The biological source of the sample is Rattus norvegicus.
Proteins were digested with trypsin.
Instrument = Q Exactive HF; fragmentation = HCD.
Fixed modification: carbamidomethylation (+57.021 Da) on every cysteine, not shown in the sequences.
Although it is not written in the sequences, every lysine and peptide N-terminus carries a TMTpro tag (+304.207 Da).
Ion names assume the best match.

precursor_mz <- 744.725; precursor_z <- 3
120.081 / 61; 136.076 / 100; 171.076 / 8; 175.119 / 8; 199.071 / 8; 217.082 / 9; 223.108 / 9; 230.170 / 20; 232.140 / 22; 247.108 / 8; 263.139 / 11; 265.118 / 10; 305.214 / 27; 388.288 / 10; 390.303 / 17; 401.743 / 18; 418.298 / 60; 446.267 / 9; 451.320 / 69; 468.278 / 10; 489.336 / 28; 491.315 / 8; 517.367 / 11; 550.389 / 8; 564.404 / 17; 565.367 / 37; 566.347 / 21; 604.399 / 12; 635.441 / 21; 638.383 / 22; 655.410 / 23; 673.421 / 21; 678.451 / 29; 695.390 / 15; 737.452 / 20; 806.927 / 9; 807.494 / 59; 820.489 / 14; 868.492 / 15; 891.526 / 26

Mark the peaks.
- y1, 451.320
- y2, 566.347
- y3, 695.390
- b1, 418.298
- b2, 565.367
- b3, 678.451
- b4, 807.494
- a1, 390.303
- int(TD-H2O), 199.071
- int(TD), 217.082
- int(YT-H2O), 247.108
- int(YT), 265.118
- Imm-F, 120.081
- Imm-Y, 136.076
- tag ion, 305.214

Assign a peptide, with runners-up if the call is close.
LFLEYTDTSYEDK [99%]